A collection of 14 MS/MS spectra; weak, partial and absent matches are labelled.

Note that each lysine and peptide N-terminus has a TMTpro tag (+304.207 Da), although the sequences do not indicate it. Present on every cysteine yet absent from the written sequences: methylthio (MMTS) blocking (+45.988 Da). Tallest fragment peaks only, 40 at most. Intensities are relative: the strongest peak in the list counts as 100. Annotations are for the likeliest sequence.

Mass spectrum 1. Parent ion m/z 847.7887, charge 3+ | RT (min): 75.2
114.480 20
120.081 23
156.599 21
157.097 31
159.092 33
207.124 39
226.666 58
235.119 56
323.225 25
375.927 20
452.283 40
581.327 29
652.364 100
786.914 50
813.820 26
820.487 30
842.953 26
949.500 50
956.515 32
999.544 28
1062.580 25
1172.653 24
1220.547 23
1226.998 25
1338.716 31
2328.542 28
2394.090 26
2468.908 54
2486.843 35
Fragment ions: 452.283 [b1 +F]; 581.327 [b2 +E]; 652.364 [b3 +A]; 949.500 [b6 +PEA]; 1062.580 [b7 +L]; 842.953 [b12++]; 956.515 [b14++ +IN]; 120.081 [immonium F]
Proposed sequence: FEAPEALFQPHLINVEGVGVA
Match probability: 0.90
PTMs: only the fixed ones
Elemental formula: C112[13C]7H182N26[15N]2O33
Peptide ends: one end was not made by the enzyme

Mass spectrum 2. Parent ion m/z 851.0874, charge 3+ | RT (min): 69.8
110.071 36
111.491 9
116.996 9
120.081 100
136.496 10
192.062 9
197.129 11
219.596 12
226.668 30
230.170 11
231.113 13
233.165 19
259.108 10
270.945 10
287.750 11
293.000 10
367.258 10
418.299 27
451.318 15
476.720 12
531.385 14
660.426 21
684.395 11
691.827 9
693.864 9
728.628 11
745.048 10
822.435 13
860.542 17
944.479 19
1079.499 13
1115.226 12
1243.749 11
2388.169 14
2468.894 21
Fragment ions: 418.299 [b1 +L]; 531.385 [b2 +L]; 660.426 [b3 +E]; 860.542 [b5 +SL]; 822.435 [b11++]; 944.479 [b13++ +ED]; 2388.169 [b17-NH3]; 110.071 [immonium H]; 120.081 [immonium F]
Proposed sequence: LLESLQENHFQEDEQFLGA
Match probability: 0.90
PTMs: only the fixed ones
Elemental formula: C107[13C]7H172N26[15N]2O38
Peptide ends: one end was not made by the enzyme

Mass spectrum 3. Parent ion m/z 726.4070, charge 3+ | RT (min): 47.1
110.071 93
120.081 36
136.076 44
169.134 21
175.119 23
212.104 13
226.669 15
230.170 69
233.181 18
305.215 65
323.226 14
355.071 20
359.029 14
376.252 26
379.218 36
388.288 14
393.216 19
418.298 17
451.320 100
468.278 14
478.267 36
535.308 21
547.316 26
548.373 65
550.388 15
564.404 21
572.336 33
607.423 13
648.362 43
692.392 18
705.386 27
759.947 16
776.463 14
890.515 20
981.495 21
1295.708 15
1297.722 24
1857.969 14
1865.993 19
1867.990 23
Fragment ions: 175.119 [y1 +R]; 607.423 [y2 +K]; 376.252 [b1 +A]; 705.386 [b5]; 981.495 [b7 +FE]; 120.081 [immonium F]; 136.076 [immonium Y]; 305.215 [tag ion]
Proposed sequence: ASGANFEYIIAEKR
Match probability: 0.75

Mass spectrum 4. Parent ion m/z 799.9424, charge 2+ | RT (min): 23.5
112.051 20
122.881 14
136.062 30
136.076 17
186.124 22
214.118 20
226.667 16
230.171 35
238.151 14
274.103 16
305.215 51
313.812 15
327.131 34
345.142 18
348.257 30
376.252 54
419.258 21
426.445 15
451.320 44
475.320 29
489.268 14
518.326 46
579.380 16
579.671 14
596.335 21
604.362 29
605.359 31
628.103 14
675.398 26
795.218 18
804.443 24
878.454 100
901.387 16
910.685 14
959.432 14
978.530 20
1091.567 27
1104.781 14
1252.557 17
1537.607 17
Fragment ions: 451.320 [y1 +K]; 579.380 [y2 +Q]; 376.252 [b1 +A]; 475.320 [b2 +V]; 604.362 [b3 +E]; 675.398 [b4 +A]; 804.443 [b5 +E]; 489.268 [y6-H2O++]; 348.257 [a1]; 327.131 [int. SEQ-H2O]; 345.142 [int. SEQ]; 305.215 [tag ion]
Proposed sequence: AVEAESEQK
Match probability: 0.99
PTMs: only the fixed ones
Elemental formula: C56[13C]14H117N13[15N]4O24
Peptide ends: one end was not made by the enzyme

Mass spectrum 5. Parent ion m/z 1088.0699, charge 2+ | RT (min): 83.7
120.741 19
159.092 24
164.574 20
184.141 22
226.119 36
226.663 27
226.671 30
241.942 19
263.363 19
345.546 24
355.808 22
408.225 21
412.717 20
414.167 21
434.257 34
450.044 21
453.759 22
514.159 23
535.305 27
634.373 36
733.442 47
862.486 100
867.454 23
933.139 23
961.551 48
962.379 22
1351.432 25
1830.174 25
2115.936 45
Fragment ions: 434.257 [b1 +E]; 535.305 [b2 +T]; 634.373 [b3 +V]; 733.442 [b4 +V]; 862.486 [b5 +E]; 961.551 [b6 +V]; 159.092 [immonium W]
Proposed sequence: ETVVEVPQVTWEDIGGL
Match probability: 0.90
PTMs: only the fixed ones
Elemental formula: C92[13C]7H156N20[15N]2O32
Peptide ends: one end was not made by the enzyme

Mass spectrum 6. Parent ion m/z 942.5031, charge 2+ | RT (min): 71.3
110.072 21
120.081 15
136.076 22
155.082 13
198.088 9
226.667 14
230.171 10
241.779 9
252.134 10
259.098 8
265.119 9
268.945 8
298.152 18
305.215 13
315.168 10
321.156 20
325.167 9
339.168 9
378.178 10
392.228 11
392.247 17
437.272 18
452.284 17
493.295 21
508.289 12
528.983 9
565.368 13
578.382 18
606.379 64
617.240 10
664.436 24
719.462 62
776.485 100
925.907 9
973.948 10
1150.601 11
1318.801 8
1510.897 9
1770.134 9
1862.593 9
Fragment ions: 392.247 [b1 +S]; 493.295 [b2 +T]; 606.379 [b3 +I]; 719.462 [b4 +L]; 776.485 [b5 +G]; 578.382 [a3]; 155.082 [int. GP]; 252.134 [int. GPP]; 339.168 [int. PPGS]; 120.081 [immonium F]; 136.076 [immonium Y]; 305.215 [tag ion]
Proposed sequence: STILGPPGSVYEGGVF
Match probability: 0.70

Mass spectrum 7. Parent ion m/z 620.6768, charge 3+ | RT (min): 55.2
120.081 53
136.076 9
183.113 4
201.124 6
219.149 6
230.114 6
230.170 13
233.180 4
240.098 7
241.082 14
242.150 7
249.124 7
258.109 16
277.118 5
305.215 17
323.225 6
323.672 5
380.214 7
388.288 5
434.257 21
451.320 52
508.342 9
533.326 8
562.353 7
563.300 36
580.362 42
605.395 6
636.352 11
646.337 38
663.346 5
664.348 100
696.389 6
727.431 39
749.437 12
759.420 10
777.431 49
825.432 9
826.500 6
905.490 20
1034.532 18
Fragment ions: 451.320 [y1 +K]; 580.362 [y2 +E]; 727.431 [y3 +F]; 826.500 [y4 +V]; 434.257 [b1 +E]; 563.300 [b2 +E]; 664.348 [b3 +T]; 777.431 [b4 +L]; 905.490 [b5 +Q]; 1034.532 [b6 +E]; 562.353 [y2-H2O]; 646.337 [b3-H2O]; 759.420 [b4-H2O]; 636.352 [a3]; 749.437 [a4]; 230.114 [int. QE-CO]; 240.098 [int. QE-H2O]; 242.150 [int. LQ]; 249.124 [int. FE-CO]; 258.109 [int. QE]; 277.118 [int. FE]; 120.081 [immonium F]; 305.215 [tag ion]
Proposed sequence: EETLQEVFEK
Match probability: 0.99
PTMs: only the fixed ones
Elemental formula: C71[13C]14H136N14[15N]4O27
Peptide ends: one end was not made by the enzyme

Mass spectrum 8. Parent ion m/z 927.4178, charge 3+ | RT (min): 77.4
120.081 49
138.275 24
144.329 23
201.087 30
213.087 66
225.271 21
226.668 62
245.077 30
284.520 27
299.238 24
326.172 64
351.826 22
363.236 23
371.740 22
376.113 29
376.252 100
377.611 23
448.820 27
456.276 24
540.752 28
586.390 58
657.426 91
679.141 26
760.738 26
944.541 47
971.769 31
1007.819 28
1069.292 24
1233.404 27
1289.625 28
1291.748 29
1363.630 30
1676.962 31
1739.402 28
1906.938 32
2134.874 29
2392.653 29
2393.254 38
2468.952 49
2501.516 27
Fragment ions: 376.252 [b1 +A]; 586.390 [b3 +PL]; 657.426 [b4 +A]; 944.541 [b7 +TGE]; 1289.625 [b10 +DDD]; 201.087 [y2-H2O]; 326.172 [int. EVP]; 120.081 [immonium F]
Proposed sequence: APLATGEDDDDEVPDLVENFDEA
Match probability: 0.60

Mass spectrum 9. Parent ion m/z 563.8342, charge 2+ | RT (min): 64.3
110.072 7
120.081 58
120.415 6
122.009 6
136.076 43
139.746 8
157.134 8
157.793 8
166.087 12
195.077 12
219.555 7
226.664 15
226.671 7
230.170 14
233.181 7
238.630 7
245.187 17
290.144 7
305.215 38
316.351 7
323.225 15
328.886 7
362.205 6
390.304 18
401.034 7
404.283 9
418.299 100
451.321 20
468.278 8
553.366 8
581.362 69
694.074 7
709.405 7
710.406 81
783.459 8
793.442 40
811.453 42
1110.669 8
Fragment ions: 418.299 [b1 +I]; 581.362 [b2 +Y]; 710.406 [b3 +E]; 811.453 [b4 +T]; 793.442 [b4-H2O]; 390.304 [a1]; 553.366 [a2]; 783.459 [a4]; 136.076 [immonium Y]; 305.215 [tag ion]
Proposed sequence: IYETLAL
Match probability: 0.70

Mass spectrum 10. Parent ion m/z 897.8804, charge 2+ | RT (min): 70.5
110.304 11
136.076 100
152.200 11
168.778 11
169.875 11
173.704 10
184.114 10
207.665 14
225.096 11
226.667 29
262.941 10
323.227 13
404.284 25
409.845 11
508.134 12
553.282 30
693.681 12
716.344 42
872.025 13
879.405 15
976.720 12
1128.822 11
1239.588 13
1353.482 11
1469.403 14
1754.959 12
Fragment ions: 404.284 [b1 +V]; 553.282 [b2 +C]; 716.344 [b3 +Y]; 879.405 [b4 +Y]; 136.076 [immonium Y]
Proposed sequence: VCYYYDGDIGNY
Match probability: 0.55

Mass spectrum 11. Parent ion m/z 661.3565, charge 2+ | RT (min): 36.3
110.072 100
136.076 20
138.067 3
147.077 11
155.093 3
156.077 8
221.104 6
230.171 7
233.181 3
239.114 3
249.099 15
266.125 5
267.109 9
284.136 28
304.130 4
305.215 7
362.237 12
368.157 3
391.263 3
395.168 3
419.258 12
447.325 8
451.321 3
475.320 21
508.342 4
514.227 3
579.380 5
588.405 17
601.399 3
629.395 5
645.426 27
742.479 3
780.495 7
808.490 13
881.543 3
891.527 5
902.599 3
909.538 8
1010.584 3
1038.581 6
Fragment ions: 147.077 [y1 +Q]; 284.136 [y2 +H]; 514.227 [y4 +TE]; 362.237 [b1 +G]; 475.320 [b2 +I]; 588.405 [b3 +L]; 645.426 [b4 +G]; 808.490 [b5 +Y]; 909.538 [b6 +T]; 1038.581 [b7 +E]; 266.125 [y2-H2O]; 267.109 [y2-NH3]; 395.168 [y3-H2O]; 891.527 [b6-H2O]; 447.325 [a2]; 780.495 [a5]; 881.543 [a6]; 1010.584 [a7]; 368.157 [int. TEH]; 110.072 [immonium H]; 136.076 [immonium Y]; 305.215 [tag ion]
Proposed sequence: GILGYTEHQ
Match probability: 0.99
PTMs: only the fixed ones
Elemental formula: C53[13C]7H93N13[15N]2O18
Peptide ends: one end was not made by the enzyme

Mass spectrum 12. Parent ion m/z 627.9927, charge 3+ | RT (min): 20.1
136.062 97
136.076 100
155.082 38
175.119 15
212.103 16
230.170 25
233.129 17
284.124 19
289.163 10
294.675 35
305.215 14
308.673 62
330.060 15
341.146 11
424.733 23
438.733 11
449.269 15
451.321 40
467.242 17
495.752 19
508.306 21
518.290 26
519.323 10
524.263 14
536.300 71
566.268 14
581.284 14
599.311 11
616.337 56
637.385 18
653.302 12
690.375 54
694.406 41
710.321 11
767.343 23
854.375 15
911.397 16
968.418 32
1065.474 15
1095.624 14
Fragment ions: 451.321 [y1 +K]; 637.385 [y3 +GE]; 694.406 [y4 +G]; 449.269 [b2 +SG]; 536.300 [b3 +S]; 690.375 [b5 +PG]; 518.290 [b3-H2O]; 508.306 [a3]; 212.103 [int. GPG]; 284.124 [int. PGE]; 341.146 [int. GPGE]; 305.215 [tag ion]
Proposed sequence: SGSPGPGEGSAGGEK
Match probability: 0.90
PTMs: only the fixed ones
Elemental formula: C66[13C]14H130N18[15N]4O29
Peptide ends: one end was not made by the enzyme

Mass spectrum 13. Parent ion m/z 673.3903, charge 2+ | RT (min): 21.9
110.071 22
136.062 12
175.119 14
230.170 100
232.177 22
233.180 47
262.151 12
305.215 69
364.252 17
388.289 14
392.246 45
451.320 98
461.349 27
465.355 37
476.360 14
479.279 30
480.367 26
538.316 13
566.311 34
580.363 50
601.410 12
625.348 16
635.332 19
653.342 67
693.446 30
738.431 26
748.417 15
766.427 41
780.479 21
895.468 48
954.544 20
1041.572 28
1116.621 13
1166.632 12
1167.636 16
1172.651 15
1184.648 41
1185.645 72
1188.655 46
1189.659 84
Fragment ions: 451.320 [y1 +K]; 580.363 [y2 +E]; 693.446 [y3 +L]; 780.479 [y4 +S]; 954.544 [y6 +SS]; 392.246 [b1 +S]; 479.279 [b2 +S]; 566.311 [b3 +S]; 653.342 [b4 +S]; 766.427 [b5 +L]; 895.468 [b6 +E]; 635.332 [b4-H2O]; 748.417 [b5-H2O]; 364.252 [a1]; 538.316 [a3]; 625.348 [a4]; 738.431 [a5]; 305.215 [tag ion]
Proposed sequence: SSSSLEK
Match probability: 0.99
PTMs: only the fixed ones
Elemental formula: C45[13C]14H102N10[15N]4O20
Peptide ends: one end was not made by the enzyme

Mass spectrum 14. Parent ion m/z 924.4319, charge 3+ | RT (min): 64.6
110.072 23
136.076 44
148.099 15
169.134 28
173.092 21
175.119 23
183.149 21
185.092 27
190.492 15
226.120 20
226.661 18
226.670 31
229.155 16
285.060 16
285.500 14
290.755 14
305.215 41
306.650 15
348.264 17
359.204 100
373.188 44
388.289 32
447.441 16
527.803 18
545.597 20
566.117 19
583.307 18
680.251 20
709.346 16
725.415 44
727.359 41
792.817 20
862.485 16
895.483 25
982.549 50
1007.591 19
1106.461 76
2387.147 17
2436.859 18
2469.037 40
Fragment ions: 175.119 [y1 +R]; 359.204 [y3 +PS]; 680.251 [y6 +GCD]; 1106.461 [y10]; 583.307 [b2 +YD]; 727.359 [b4 +GS]; 709.346 [b4-H2O]; 373.188 [int. PFQ]; 136.076 [immonium Y]; 305.215 [tag ion]
Proposed sequence: YDGSPVPSSPFQVPVTEGCDPSR
Match probability: 0.90
PTMs: only the fixed ones
Elemental formula: C114[13C]7H184N28[15N]2O40S2
Peptide ends: one end was not made by the enzyme

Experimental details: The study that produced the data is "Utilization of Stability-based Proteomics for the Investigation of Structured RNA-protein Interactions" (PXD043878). The origin of the sample is Homo sapiens. Conditions of this sample: strain: LNCaP; material: nuclear lysate. The digestion used trypsin. Setup: Orbitrap Exploris 480, HCD.